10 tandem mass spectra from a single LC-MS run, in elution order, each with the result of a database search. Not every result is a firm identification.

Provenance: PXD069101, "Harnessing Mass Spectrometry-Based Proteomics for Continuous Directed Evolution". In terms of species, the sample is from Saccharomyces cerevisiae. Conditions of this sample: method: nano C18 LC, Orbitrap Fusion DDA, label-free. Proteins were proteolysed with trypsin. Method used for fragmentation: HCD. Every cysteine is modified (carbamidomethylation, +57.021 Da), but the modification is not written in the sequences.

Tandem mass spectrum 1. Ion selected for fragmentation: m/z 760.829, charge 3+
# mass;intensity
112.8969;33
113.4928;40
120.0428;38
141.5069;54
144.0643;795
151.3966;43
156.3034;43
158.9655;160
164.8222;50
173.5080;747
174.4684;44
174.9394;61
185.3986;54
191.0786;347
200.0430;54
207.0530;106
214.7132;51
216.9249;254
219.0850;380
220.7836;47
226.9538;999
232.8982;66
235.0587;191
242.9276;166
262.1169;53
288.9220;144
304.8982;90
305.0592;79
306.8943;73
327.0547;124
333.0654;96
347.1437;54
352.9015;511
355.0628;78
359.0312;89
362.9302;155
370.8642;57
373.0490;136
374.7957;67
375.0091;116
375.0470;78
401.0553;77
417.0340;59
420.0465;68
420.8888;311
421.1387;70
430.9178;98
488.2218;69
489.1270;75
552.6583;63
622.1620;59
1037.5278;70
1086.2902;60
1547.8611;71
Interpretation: unknown

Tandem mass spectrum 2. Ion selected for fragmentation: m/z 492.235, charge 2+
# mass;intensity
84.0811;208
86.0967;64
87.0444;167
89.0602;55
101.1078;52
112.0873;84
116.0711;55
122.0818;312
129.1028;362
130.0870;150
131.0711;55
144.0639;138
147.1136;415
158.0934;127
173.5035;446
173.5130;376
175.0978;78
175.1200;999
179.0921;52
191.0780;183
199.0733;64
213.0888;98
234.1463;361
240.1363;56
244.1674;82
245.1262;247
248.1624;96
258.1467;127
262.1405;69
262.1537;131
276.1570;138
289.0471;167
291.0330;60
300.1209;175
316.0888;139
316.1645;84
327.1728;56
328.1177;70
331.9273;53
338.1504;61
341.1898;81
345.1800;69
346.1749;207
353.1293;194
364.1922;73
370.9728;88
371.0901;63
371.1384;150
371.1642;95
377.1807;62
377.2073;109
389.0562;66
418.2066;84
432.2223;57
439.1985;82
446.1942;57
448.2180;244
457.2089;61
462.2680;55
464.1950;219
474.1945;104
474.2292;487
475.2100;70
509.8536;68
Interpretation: no peptide assigned

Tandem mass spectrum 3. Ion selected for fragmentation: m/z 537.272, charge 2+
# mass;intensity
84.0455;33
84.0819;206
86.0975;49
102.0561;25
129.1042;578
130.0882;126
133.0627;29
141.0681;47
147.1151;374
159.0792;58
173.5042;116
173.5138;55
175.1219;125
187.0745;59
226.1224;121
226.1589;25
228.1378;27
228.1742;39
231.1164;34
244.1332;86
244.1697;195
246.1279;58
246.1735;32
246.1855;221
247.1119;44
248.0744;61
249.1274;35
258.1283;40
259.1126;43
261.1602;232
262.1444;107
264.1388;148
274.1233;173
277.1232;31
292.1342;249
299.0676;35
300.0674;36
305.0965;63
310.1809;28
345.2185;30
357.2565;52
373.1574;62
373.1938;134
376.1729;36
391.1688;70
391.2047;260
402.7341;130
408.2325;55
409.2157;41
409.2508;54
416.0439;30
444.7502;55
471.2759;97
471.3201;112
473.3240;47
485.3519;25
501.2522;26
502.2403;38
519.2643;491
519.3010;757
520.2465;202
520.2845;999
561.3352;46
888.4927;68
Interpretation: no reliable match

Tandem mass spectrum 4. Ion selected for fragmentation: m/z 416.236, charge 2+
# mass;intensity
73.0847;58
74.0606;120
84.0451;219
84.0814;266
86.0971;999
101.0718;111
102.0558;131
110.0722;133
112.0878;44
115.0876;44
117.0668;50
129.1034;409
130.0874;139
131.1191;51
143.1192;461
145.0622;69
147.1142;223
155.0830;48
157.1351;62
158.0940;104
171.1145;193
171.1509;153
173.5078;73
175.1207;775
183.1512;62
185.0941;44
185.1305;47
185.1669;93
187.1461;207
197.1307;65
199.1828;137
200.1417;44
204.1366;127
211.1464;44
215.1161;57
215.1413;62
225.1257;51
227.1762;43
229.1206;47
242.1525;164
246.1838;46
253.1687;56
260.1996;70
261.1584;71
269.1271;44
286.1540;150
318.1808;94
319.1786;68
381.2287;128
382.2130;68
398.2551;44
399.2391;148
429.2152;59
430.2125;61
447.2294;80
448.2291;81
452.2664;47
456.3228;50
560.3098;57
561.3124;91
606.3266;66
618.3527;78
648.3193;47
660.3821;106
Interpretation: SGAEQVIK (confidence 90%)
Fragment ions: y1 at 147.1142, y2 at 260.1996, b2 at 145.0622, y1-18 at 129.1034, y1-17 at 130.0874, a2 at 117.0668, immonium E-18 at 84.0451, immonium K-17 at 84.0814, immonium L/I at 86.0971, immonium Q at 101.0718, immonium E at 102.0558

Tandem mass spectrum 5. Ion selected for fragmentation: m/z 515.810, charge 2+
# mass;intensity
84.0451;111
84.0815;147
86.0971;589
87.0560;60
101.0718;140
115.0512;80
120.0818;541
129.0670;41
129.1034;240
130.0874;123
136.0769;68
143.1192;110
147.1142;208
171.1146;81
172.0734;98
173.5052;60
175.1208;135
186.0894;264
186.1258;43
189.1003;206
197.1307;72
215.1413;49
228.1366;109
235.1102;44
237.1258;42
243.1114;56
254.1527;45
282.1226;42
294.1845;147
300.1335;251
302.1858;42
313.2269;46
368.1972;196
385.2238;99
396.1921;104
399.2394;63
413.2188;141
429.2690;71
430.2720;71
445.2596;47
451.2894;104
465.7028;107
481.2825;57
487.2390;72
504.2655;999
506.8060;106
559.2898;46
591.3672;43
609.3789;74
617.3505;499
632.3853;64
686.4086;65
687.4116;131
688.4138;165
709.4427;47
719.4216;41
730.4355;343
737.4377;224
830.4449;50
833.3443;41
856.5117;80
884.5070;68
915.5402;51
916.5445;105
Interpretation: QVPVKANFK (confidence 90%)
Fragment ions: y1 at 147.1142, y2 at 294.1845, b2 at 228.1366, b7 at 737.4377, b8 at 884.5070, y1-18 at 129.1034, y1-17 at 130.0874, b7-18 at 719.4216, a1 at 101.0718, a7 at 709.4427, a8 at 856.5117, parent-18^2 at 506.8060, immonium Q-17 at 84.0451, immonium K-17 at 84.0815, immonium N at 87.0560, immonium F at 120.0818

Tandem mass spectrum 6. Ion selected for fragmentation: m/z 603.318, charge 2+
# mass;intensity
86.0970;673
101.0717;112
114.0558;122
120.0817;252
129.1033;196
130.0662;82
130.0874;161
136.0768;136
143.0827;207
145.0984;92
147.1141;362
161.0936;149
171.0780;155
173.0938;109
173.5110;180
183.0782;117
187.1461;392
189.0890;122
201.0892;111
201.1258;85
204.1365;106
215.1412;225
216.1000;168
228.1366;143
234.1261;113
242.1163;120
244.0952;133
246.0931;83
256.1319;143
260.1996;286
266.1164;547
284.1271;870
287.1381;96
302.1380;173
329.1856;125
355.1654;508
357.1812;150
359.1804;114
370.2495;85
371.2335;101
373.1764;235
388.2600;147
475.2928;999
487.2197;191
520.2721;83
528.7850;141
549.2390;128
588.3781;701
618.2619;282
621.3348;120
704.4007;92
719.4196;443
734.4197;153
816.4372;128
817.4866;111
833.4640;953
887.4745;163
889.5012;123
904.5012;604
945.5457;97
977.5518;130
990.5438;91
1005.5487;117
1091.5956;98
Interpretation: [Acetyl]-ASTANMISQLK (confidence 99%)
Fragment ions: y1 at 147.1141, y2 at 260.1996, y3 at 388.2600, y4 at 475.2928, y5 at 588.3781, y6 at 719.4196, y7 at 833.4640, y8 at 904.5012, y9 at 1005.5487, b1 at 114.0558, b2 at 201.0892, b3 at 302.1380, b4 at 373.1764, b5 at 487.2197, b6 at 618.2619, y1-18 at 129.1033, y1-17 at 130.0874, y3-18 at 370.2495, y3-17 at 371.2335, y7-17 at 816.4372, y8-17 at 887.4745, b2-18 at 183.0782, b3-18 at 284.1271, b4-18 at 355.1654, a2 at 173.0938, int ST-28 at 161.0936, int ST-18 at 171.0780, int ST at 189.0890, int IS at 201.1258, int SQ at 216.1000, int NM at 246.0931, int TAN at 287.1381, int ISQ at 329.1856, int NMI at 359.1804, immonium L/I at 86.0970, immonium Q at 101.0717

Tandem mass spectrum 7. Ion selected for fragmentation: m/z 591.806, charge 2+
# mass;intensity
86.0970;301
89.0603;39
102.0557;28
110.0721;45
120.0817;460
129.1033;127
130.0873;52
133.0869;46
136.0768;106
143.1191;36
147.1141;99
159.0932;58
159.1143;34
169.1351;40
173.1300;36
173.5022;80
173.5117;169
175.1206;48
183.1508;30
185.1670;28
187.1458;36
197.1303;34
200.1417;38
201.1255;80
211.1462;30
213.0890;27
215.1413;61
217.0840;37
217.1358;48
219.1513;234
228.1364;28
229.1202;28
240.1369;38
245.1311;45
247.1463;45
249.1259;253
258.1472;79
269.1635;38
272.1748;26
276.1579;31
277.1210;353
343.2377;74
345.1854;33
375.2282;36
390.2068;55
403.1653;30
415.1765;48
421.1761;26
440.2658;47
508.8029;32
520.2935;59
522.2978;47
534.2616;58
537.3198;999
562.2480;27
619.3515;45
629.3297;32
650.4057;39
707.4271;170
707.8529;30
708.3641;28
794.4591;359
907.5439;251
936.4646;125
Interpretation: FVNNWFVEK (confidence 99%)
Fragment ions: y1 at 147.1141, y2 at 276.1579, y3 at 375.2282, y4 at 522.2978, y7 at 936.4646, b2 at 247.1463, y1-18 at 129.1033, y1-17 at 130.0873, y2-18 at 258.1472, a2 at 219.1513, int NNW at 415.1765, int NNWF at 562.2480, immonium E at 102.0557, immonium F at 120.0817, immonium W at 159.0932

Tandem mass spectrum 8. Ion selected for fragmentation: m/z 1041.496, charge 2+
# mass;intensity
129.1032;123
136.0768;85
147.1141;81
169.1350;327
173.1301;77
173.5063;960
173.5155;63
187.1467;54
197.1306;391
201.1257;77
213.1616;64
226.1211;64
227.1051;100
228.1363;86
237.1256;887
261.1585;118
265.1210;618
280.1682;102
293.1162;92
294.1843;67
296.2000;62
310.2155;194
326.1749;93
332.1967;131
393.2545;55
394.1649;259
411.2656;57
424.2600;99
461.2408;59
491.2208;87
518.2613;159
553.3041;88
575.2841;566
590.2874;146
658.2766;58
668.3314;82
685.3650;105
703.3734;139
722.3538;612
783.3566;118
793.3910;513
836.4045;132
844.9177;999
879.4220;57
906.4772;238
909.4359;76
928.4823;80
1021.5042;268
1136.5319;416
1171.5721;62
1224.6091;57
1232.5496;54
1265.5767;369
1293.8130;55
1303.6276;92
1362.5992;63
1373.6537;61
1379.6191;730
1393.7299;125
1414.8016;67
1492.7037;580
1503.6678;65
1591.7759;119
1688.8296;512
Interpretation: TYEPVLNEDDLAFGGEANK (confidence 99%)
Fragment ions: y1 at 147.1141, y2 at 261.1585, y3 at 332.1967, y4 at 461.2408, y5 at 518.2613, y6 at 575.2841, y7 at 722.3538, y8 at 793.3910, y9 at 906.4772, y10 at 1021.5042, y11 at 1136.5319, y12 at 1265.5767, y13 at 1379.6191, y14 at 1492.7037, y15 at 1591.7759, y16 at 1688.8296, y16^2 at 844.9177, y17^2 at 909.4359, b2 at 265.1210, b3 at 394.1649, b4 at 491.2208, b5 at 590.2874, b6 at 703.3734, y1-18 at 129.1032, y13-17 at 1362.5992, y16-17^2 at 836.4045, b6-18 at 685.3650, a2 at 237.1256, int PV-28 at 169.1350, int PV at 197.1306, int VL at 213.1616, int EP at 227.1051, int LN at 228.1363, int YE at 293.1162, int PVL at 310.2155, int EPV at 326.1749, int PVLN at 424.2600, int PVLNE at 553.3041, int PVLNED at 668.3314, immonium Y at 136.0768

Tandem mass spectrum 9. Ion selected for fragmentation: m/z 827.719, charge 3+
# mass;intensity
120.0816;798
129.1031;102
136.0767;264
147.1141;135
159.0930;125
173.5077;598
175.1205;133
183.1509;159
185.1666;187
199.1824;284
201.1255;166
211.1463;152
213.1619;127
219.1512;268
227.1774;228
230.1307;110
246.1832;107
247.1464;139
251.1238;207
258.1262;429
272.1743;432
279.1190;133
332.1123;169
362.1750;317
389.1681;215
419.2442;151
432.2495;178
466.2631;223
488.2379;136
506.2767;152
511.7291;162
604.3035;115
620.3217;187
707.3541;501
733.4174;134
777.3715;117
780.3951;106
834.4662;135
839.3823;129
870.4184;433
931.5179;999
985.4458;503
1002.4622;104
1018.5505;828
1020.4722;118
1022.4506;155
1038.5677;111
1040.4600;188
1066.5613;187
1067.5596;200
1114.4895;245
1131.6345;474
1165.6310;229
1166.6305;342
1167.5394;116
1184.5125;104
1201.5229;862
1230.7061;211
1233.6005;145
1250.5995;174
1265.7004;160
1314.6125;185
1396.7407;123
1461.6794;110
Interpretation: VFDIENSSQFLSEDYSNSFPR (confidence 99%)
Fragment ions: y1 at 175.1205, y2 at 272.1743, y3 at 419.2442, y4 at 506.2767, y5 at 620.3217, y6 at 707.3541, y7 at 870.4184, y8 at 985.4458, y9 at 1114.4895, y10 at 1201.5229, y11 at 1314.6125, y12 at 1461.6794, b2 at 247.1464, b3 at 362.1750, b5 at 604.3035, b9 at 1020.4722, b10 at 1167.5394, b9-18 at 1002.4622, a2 at 219.1512, int SED at 332.1123, immonium F at 120.0816, immonium Y at 136.0767

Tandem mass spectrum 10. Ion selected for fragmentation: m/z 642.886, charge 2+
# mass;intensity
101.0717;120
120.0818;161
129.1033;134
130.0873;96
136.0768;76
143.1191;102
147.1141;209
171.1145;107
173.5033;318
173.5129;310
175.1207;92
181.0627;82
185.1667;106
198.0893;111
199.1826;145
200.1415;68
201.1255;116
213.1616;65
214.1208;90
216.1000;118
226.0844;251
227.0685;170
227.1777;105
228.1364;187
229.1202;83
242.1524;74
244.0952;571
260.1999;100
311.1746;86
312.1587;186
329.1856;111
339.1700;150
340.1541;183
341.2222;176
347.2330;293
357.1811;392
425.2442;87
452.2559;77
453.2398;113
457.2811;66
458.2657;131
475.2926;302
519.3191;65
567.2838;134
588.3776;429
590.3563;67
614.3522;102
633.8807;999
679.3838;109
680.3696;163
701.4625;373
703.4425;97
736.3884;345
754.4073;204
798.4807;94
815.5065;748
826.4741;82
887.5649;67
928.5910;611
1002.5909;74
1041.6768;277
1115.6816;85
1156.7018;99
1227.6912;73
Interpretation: QDILNLIQSLK (confidence 99%)
Fragment ions: y1 at 147.1141, y2 at 260.1999, y3 at 347.2330, y4 at 475.2926, y5 at 588.3776, y6 at 701.4625, y7 at 815.5065, y8 at 928.5910, y9 at 1041.6768, y10 at 1156.7018, b2 at 244.0952, b3 at 357.1811, y1-18 at 129.1033, y1-17 at 130.0873, y4-18 at 457.2811, y4-17 at 458.2657, y7-17 at 798.4807, b2-18 at 226.0844, b2-17 at 227.0685, b3-18 at 339.1700, b3-17 at 340.1541, b4-18 at 452.2559, b4-17 at 453.2398, b5-17 at 567.2838, b6-18 at 679.3838, b6-17 at 680.3696, a1 at 101.0717, a2 at 216.1000, a3 at 329.1856, parent-18^2 at 633.8807, int IL-28 at 199.1826, int LN-28 at 200.1415, int SL at 201.1255, int IL at 227.1777, int LN at 228.1364, int DI at 229.1202, int IQ at 242.1524, int ILN at 341.2222